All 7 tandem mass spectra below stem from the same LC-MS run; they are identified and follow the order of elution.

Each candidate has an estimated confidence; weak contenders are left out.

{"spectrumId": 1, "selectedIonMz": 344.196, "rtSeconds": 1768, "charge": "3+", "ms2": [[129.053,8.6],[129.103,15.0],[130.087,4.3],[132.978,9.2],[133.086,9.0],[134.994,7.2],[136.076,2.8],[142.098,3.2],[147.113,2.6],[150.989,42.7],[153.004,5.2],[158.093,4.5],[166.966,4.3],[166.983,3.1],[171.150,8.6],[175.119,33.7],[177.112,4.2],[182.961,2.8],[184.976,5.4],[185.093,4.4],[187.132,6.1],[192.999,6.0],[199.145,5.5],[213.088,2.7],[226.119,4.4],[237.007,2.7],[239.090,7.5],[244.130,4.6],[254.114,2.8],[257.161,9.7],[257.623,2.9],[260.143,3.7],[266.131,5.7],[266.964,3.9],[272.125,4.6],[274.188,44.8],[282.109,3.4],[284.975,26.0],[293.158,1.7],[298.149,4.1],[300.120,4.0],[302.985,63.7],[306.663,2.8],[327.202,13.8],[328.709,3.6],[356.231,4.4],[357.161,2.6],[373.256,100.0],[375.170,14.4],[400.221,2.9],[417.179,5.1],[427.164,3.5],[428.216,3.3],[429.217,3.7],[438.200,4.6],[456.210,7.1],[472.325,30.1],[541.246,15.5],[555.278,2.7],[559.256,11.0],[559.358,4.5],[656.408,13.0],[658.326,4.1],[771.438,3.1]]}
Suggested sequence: MKDPSVVVR
Certainty: confident
Alternative assignments: n/a
Explained peaks:
158.09  y1-NH3
171.15  int VV-CO
175.12  y1
185.09  int PS
187.13  y3²⁺
199.15  int VV
213.09  int DP
244.13  int KD
257.16  y2-NH3
260.14  b2
274.19  y2
282.11  int DPS-H2O
300.12  int DPS
328.71  y6²⁺
356.23  y3-NH3
357.16  b3-H2O
373.26  y3
375.17  b3
428.22  int KDPS
472.33  y4
541.25  b5-H2O
559.26  b5
559.36  y5
656.41  y6
658.33  b6
771.44  y7

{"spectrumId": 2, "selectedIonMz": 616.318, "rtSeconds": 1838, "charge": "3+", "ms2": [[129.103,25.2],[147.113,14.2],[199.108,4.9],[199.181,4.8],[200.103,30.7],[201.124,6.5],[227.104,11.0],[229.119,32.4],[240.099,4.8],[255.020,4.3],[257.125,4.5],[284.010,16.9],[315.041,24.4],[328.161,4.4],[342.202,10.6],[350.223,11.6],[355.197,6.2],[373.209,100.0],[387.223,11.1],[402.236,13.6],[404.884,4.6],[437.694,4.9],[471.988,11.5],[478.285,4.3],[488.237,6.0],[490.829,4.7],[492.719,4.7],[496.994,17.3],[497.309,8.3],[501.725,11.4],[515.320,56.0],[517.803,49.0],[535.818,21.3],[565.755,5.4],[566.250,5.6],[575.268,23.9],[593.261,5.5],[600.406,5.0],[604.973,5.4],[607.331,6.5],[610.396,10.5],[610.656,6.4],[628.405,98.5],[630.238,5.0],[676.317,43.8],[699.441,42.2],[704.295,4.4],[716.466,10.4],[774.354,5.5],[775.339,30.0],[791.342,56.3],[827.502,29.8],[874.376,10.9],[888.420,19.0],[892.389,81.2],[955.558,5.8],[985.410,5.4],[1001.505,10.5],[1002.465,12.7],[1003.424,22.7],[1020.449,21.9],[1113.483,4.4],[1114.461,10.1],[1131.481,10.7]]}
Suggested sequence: KSSVLIAQQTDTSDPEK
Certainty: confident
Alternative assignments: n/a
Explained peaks:
129.10  y1-H2O
147.11  y1
199.11  b2-NH3
200.10  int AQ
227.10  int PE
257.13  int QQ
328.16  int AQQ
350.22  b7²⁺
355.20  y3-H2O
373.21  y3
387.22  int SSVL
402.24  b4
437.69  y8-H2O²⁺
478.29  b9²⁺
488.24  y4
497.31  b5-H2O
501.73  y9-H2O²⁺
515.32  b5
565.76  y10-H2O²⁺
566.25  y10-NH3²⁺
575.27  y5
600.41  a6
610.40  b6-H2O
628.41  b6
676.32  y6
699.44  b7
791.34  y7
827.50  b8
874.38  y8-H2O
892.39  y8
955.56  b9
1003.42  y9-NH3
1020.45  y9
1131.48  y10-NH3

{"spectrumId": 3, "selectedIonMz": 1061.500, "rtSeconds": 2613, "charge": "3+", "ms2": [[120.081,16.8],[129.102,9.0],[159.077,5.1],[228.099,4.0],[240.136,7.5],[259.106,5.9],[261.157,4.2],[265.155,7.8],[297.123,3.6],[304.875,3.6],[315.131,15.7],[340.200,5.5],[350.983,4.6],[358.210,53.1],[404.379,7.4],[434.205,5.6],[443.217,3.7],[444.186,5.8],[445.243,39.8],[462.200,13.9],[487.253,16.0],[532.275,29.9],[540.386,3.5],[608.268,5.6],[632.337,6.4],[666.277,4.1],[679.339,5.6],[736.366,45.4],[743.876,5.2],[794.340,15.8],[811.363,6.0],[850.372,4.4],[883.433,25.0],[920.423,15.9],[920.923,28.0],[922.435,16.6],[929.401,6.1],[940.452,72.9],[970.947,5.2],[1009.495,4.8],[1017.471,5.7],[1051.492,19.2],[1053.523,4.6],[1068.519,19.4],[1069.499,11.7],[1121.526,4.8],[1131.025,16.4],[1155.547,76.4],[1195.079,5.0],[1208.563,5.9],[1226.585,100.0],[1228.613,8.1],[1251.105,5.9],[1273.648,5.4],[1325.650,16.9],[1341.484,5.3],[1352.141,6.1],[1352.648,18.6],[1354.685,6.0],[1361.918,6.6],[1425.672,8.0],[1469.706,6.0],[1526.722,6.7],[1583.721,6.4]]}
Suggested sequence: ASSSFGEQKPTGTFSSGGGSVASQGFGFSSPNK
Certainty: confident
Alternative assignments: n/a
Explained peaks:
120.08  F immonium
129.10  y1-H2O
159.08  b2
228.10  b3-H2O
259.11  int SGGG
261.16  y2
315.13  b4-H2O
340.20  y3-H2O
358.21  y3
445.24  y4
462.20  b5-H2O
532.28  y5
666.28  b7
679.34  y6
736.37  y7
794.34  b8
883.43  y8
920.42  b20-H2O²⁺
920.92  b20-H2O²⁺ iso1
922.44  b9
940.45  y9
1051.49  y10-NH3
1068.52  y10
1131.03  y24²⁺
1155.55  y11
1195.08  y25²⁺
1208.56  y12-H2O
1226.59  y12
1325.65  y13
1352.14  y28²⁺
1352.65  y28²⁺ iso1
1425.67  b14
1469.71  y15
1526.72  y16

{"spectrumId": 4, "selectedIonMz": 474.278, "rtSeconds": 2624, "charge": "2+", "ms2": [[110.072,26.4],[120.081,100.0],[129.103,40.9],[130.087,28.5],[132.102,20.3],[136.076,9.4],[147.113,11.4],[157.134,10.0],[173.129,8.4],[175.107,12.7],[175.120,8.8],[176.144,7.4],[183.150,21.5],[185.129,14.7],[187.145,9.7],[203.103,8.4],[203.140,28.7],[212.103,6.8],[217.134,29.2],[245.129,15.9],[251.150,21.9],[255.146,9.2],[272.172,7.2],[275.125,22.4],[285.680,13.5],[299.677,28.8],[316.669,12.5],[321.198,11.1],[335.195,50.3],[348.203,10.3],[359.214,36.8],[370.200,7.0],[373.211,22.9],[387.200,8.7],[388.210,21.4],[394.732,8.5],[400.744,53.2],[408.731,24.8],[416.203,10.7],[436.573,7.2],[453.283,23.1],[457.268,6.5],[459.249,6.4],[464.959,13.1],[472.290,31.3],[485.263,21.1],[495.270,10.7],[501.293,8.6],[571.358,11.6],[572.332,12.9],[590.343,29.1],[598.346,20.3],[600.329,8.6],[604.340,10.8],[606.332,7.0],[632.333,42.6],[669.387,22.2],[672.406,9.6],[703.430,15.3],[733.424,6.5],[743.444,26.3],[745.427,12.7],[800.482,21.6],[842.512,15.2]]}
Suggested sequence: FPIHHLAL
Certainty: confident
Alternative assignments: n/a
Explained peaks:
110.07  H immonium
120.08  F immonium
132.10  y1
185.13  y2-H2O
203.14  y2
217.13  a2
245.13  b2
251.15  int IH
275.13  int HH
316.67  b5²⁺
348.20  int PIH
373.21  b6²⁺
388.21  int IHH
400.74  y7²⁺
408.73  b7²⁺
453.28  y4
459.25  int HHLA
485.26  int PIHH
495.27  b4
501.29  int IHHL
590.34  y5
598.35  int PIHHL
604.34  a5
632.33  b5
669.39  int PIHHLA
703.43  y6
800.48  y7

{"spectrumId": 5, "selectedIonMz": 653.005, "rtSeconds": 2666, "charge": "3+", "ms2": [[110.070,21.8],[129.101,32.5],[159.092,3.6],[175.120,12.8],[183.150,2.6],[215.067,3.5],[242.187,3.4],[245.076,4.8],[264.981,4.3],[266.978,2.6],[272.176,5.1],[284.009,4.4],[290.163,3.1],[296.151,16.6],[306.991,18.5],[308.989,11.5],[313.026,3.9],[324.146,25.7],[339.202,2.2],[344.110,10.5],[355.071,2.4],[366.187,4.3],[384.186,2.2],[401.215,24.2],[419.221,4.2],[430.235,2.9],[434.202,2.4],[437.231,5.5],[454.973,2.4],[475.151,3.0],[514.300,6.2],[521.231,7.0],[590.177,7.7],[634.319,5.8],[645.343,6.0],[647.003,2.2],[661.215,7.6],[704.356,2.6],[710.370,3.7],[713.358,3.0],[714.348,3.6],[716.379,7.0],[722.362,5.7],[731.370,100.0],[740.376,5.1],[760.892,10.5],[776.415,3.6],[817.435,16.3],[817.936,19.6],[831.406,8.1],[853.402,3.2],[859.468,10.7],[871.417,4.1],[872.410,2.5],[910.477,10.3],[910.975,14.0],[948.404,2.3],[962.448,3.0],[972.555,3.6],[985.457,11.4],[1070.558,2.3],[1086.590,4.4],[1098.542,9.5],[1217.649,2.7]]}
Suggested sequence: HWITTTMNLKPLSGSDR
Certainty: confident
Alternative assignments: n/a
Explained peaks:
110.07  H immonium
159.09  W immonium
175.12  y1
242.19  int LK
296.15  a2
324.15  b2
366.19  y7²⁺
419.22  b3-H2O
430.24  y8²⁺
434.20  y4
437.23  b3
521.23  y5
634.32  y6
647.00  precursor-H2O³⁺
710.37  y13²⁺
713.36  y7-H2O
714.35  y7-NH3
722.36  b6-H2O
731.37  y7
740.38  b6
760.89  y14²⁺
817.44  y15²⁺
817.94  y15²⁺ iso1
853.40  b7-H2O
859.47  y8
871.42  b7
910.48  y16²⁺
910.98  y16²⁺ iso1
972.56  y9
985.46  b8
1086.59  y10
1098.54  b9
1217.65  y11

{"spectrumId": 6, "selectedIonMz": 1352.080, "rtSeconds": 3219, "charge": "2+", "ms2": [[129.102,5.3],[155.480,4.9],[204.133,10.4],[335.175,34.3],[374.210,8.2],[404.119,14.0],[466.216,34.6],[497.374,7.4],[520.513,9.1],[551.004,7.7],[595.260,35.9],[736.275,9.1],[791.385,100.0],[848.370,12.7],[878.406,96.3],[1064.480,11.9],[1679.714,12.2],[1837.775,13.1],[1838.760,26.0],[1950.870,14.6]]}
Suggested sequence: (+42.01)-M(+15.99)GTNYQLGTGQDEDAWSPVEMMGK
Certainty: fairly confident
Alternative assignments: n/a
Explained peaks:
129.10  y1-H2O
204.13  y2
335.18  y3
466.22  y4
595.26  y5
736.28  b6-NH3
791.39  y7
848.37  b7-H2O
878.41  y8
1064.48  y9
1679.71  y15
1837.78  y17
1950.87  y18

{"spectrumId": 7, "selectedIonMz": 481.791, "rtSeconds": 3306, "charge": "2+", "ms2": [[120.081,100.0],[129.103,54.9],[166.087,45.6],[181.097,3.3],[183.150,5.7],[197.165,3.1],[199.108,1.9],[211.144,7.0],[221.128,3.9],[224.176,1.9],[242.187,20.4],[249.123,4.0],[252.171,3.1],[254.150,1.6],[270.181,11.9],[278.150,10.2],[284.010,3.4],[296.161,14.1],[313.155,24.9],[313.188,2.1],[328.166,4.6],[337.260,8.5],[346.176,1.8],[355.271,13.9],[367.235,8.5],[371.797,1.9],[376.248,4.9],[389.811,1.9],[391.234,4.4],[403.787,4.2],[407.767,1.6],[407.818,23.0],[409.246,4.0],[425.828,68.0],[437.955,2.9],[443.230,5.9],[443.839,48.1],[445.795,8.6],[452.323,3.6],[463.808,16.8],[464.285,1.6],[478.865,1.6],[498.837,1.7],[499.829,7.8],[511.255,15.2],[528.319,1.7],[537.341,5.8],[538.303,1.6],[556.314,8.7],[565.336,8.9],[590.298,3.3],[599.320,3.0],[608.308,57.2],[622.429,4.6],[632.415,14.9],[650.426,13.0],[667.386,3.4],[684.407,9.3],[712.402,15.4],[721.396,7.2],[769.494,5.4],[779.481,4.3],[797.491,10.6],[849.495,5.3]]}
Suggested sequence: LKLPPTFF
Certainty: confident
Alternative assignments: n/a
Explained peaks:
120.08  F immonium
166.09  y1
181.10  int PT-H2O
183.15  int LP-CO
199.11  int PT
211.14  int LP
221.13  int TF-CO
224.18  b2-H2O
242.19  b2
249.12  int TF
278.15  int PPT-H2O
296.16  int PPT
313.16  y2
328.17  int PTF-H2O
337.26  b3-H2O
346.18  int PTF
355.27  b3
409.25  int LPPT
443.23  int PPTF
452.32  b4
511.26  y4
590.30  y5-H2O
608.31  y5
622.43  a6
632.42  b6-H2O
650.43  b6
721.40  y6
769.49  a7
779.48  b7-H2O
797.49  b7
849.50  y7

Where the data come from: Sample: Homo sapiens. The technique used to fragment the peptides was HCD.